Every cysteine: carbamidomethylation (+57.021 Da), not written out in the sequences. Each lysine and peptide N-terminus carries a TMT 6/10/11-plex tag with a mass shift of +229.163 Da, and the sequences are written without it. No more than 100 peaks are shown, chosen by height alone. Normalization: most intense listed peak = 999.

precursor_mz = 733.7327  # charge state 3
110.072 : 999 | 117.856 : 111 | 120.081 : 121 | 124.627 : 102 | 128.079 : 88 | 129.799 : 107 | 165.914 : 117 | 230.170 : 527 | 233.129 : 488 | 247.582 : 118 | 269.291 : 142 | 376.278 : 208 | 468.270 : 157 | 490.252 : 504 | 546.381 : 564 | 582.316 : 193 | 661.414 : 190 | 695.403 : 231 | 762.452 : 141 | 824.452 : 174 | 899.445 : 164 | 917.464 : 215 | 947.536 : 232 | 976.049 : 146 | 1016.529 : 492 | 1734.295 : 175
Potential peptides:
1) MEPQTTVVHNATDGIK: 99%
Monoisotopic mass: 2198.1771 Da
Error: -0.4 ppm
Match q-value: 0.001
Protein: Calcium/calmodulin-dependent protein kinase type II subunit gamma (CAMK2G, Q13555)
Location: 364-379
Taxon: Homo sapiens
Observed mass: 2198.176 Da
Termini: one end was not made by the enzyme
Residues whose order the peaks leave open: M1-E2, P3-T6, V8-H9, N10-A11, G14-I15
Interpreted peaks: 376.278: y1, 546.381: y3, 661.414: y4, 762.452: y5, 947.536: y7, 490.252: b2, 917.464: b6, 1016.529: b7, 899.445: b6-18, 110.072: H immonium, 230.170: cleaved tag

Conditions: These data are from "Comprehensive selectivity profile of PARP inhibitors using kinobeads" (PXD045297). Organism(s): Homo sapiens. Recorded for this sample: material: lysate mix of HEK293, K-562, HepG2 cells and placenta; method: kinobeads pull-down, TMT labelled. Proteins were proteolysed with trypsin.